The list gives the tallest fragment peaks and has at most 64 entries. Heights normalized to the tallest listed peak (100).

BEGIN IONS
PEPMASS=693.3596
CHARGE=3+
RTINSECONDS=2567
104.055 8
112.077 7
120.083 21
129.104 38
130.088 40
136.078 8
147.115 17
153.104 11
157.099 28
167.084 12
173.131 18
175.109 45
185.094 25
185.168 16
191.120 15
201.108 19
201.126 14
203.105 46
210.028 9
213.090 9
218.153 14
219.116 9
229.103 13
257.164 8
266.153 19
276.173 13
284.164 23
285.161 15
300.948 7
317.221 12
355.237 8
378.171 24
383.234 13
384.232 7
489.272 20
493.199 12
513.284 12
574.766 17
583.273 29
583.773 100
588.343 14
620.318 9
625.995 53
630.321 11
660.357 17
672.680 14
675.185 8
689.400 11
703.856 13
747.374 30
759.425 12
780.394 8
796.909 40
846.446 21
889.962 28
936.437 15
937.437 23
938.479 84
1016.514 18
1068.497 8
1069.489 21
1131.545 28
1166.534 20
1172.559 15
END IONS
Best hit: TTPSVVSFKN(+0.98)GENQVGDVAK 98%
Mods: deamidation on N10
Monoisotopic mass: 2077.0328 Da
Precursor mass error: +11.6 ppm
Bonds covered: 14 of 19
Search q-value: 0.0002
Observed mass: 2077.057 Da
Ion assignments: immonium F at 120.083; y1-H2O+ at 129.104; y1-NH3+ at 130.088; y1+ at 147.115; int. VG at 157.099; a2+ at 175.109; b2-H2O+ at 185.094; y2-NH3+ at 201.126; b2+ at 203.105; y2+ at 218.153; int. PSV-H2O at 266.153; int. FK at 276.173; int. PSV at 284.164; int. QVG at 285.161; y3+ at 317.221; int. PSVV at 383.234; y5+ at 489.272; y6+ at 588.343; y18+++ at 625.995; y12++ at 630.321; y13++ at 703.856; y14++ at 747.374; y15++ at 796.909; y16++ at 846.446; y17++ at 889.962; y18++ at 938.479; y10+ at 1016.514; y11+ at 1131.545

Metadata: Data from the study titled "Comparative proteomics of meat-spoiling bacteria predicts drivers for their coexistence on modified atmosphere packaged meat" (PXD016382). Conditions of this sample: material: bacterial cells; medium: meat simulation medium; time: exponential growth phase. Proteolysis was carried out with trypsin. Mass spectrometer Q Exactive HF-X, fragmentation HCD.